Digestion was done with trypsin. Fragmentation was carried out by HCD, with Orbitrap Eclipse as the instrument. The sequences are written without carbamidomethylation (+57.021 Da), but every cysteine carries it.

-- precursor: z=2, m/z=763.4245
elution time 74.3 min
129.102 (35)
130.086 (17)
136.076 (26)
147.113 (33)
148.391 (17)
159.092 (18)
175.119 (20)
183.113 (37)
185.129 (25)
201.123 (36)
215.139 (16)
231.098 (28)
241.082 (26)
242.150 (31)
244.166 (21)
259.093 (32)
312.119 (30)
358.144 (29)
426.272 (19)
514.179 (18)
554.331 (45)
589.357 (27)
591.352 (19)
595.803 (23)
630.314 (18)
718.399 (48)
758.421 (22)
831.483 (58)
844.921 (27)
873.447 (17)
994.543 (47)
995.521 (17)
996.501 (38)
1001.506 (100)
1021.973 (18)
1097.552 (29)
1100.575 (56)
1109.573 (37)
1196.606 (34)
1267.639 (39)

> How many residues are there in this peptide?
Residues: 15.

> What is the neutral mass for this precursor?
It is 1524.834 Da, since (m/z − 1.00728) × 2 gives that value.

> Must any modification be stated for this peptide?
None.

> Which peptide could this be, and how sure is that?
* LALQVGADGFPVNPK: 99%

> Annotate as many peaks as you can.
1001.51: y10 | 1100.58: y11 | 554.33: y5 | 129.10: y1-H2O | 147.11: y1 | 185.13: b2 | 758.42: y7 | 244.17: y2 | 426.27: b4 | 873.45: y8 | 130.09: y1-NH3

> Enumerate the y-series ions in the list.
y1, y2, y5, y7, y8, y10 and y11.

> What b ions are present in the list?
b2 and b4.

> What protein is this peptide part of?
Ligand-dependent corepressor isoform X1 (Lcor, A0A9J7JJT2), residues 1536 to 1550; number of other genes with the same peptide: 1.

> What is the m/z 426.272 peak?
m/z 426.272 is labelled b4, which refers to the first 4 residues (LALQ), charge 1+.